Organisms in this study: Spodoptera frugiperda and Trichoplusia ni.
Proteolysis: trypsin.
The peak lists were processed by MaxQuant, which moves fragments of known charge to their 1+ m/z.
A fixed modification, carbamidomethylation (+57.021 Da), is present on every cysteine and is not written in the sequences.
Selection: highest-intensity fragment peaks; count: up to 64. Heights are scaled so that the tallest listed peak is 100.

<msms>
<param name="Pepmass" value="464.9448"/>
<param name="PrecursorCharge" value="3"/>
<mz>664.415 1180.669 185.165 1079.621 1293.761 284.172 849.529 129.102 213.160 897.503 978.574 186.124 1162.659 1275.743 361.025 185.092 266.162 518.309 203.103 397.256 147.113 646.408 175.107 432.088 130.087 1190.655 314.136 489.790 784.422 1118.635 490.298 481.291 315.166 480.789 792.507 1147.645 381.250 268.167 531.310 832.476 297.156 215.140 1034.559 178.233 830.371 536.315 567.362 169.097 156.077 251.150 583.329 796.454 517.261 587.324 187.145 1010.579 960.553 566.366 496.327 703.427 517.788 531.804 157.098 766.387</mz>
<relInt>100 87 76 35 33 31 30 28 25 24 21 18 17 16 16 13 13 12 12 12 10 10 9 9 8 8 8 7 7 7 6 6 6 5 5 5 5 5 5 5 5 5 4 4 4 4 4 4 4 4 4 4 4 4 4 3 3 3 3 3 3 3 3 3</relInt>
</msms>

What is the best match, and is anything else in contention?
1. VLTTEGKPAVIHK	99%

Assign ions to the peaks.
129.102 -> y1-H2O, 130.087 -> y1-NH3, 147.113 -> y1, 169.097 -> PA internal, 175.107 -> TT-CO internal, 185.092 -> TT-H2O internal, 185.165 -> a2, 186.124 -> GK internal, 187.145 -> LT-CO internal, 203.103 -> TT internal, 213.160 -> b2, 215.140 -> LT internal, 251.150 -> IH internal, 266.162 -> y2-H2O, 268.167 -> PAV internal, 284.172 -> y2, 297.156 -> EGK-H2O internal, 315.166 -> EGK internal, 381.250 -> PAVI internal, 397.256 -> y3, 480.789 -> y9-H2O(2+), 481.291 -> y9-H2O(2+) M+1, 489.790 -> y9(2+), 496.327 -> y4, 518.309 -> PAVIH internal, 531.310 -> y10-H2O(2+), 531.804 -> y10-NH3(2+), 567.362 -> y5, 664.415 -> y6, 792.507 -> y7, 849.529 -> y8, 897.503 -> b9, 978.574 -> y9, 1079.621 -> y10, 1162.659 -> y11-H2O, 1180.669 -> y11, 1275.743 -> y12-H2O, 1293.761 -> y12

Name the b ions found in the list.
b2 and b9.

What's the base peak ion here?
m/z 664.415 is assigned as y6, that is, the last 6 residues (PAVIHK), charge 1+.

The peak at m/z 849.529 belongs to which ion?
The signal at m/z 849.529 corresponds to y8, namely the last 8 residues (GKPAVIHK), charge 1+.

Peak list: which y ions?
y1, y2, y3, y4, y5, y6, y7, y8, y9, y10, y11 and y12.